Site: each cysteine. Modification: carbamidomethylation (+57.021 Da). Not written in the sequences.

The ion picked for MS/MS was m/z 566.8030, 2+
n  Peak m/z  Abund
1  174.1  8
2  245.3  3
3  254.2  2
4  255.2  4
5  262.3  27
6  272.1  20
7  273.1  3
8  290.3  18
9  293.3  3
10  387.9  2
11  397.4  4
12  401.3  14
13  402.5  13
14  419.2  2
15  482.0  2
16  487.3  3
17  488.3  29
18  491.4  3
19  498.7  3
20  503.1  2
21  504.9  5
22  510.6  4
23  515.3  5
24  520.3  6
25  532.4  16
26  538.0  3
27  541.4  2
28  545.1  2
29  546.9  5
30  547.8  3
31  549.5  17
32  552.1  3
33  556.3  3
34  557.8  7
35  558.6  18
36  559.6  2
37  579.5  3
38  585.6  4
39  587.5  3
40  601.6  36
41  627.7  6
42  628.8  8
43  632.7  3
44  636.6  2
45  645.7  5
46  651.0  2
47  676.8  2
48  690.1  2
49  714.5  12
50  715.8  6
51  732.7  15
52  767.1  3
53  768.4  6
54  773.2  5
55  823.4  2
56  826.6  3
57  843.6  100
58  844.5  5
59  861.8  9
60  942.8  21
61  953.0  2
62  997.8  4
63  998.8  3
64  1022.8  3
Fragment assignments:
y2-H2O	254.2
y2-NH3	255.2
a2	262.3
y2 or b2-H2O	272.1
b2	290.3
y3 or b3-H2O	401.3
b3	419.2
y4	488.3
b4	532.4
y5	601.6
b5	645.7
y6	714.5
b6	732.7
y7-NH3	826.6
y7	843.6
y7 M+1	844.5
y8	942.8
Leading candidate: W(+3.99)VEILSEPR (prob. 90%)
Modified residues: oxidation to kynurenine on W1 | Chemical formula: C51H81N13O16 | Error: -0.9 ppm | Share of listed intensity explained: 61% | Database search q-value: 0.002 | Stretches of unproven order: E7-R9

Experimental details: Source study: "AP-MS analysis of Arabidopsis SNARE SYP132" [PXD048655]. Taxon: Arabidopsis thaliana. Plasma membrane fractions; GFP-trap co-immunoprecipitation; FASP tryptic digestion; nanoLC on a 50 cm C18 PepMap column with a 135 min gradient; Orbitrap Elite positive mode, top-3 CID/HCD data-dependent MS2. Proteins were subjected to digestion with trypsin. Spectra were acquired by CID fragmentation; the instrument was LTQ Orbitrap Elite. Low-resolution MS/MS; allow 0.5 m/z on fragment masses.